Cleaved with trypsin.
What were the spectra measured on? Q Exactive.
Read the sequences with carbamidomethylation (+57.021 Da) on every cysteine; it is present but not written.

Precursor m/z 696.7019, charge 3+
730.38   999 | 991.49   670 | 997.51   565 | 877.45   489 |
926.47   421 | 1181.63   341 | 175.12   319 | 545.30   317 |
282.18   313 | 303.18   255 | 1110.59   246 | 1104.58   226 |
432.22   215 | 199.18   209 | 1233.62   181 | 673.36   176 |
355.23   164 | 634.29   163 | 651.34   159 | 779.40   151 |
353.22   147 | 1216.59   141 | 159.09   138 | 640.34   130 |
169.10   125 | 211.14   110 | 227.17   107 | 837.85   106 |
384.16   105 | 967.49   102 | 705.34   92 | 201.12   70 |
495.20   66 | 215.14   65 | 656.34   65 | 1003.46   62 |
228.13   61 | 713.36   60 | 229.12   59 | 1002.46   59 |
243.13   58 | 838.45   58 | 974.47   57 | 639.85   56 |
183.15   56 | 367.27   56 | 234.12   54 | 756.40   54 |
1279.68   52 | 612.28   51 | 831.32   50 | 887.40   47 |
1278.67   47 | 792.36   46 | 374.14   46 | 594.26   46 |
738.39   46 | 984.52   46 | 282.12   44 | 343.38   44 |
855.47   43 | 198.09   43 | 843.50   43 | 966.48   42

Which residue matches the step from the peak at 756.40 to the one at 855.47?
Subtraction gives 99.07, which matches the residue mass of valine (V) (99.07).

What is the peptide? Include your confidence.
1) LIQWNTVEINFGQLEQR (99%)

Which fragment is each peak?
  175.12 y1
  303.18 y2
  432.22 y3
  545.30 y4
  673.36 y5
  730.38 y6
  877.45 y7
  991.49 y8
  1104.58 y9
  1233.62 y10
  227.17 b2
  355.23 b3
  756.40 b6
  855.47 b7
  656.34 y5-NH3
  713.36 y6-NH3
  974.47 y8-NH3
  1216.59 y10-NH3
  738.39 b6-H2O
  838.45 b7-NH3
  967.49 b8-NH3
  199.18 a2
  201.12 int(TV)
  215.14 int(EI-CO)
  228.13 int(IN)
  229.12 int(VE)
  243.13 int(EI)
  159.09 immonium W

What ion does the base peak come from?
The peak at m/z 730.38 belongs to y6, i.e. the last 6 residues (GQLEQR), charge 1+.

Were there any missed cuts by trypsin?
The peptide contains none.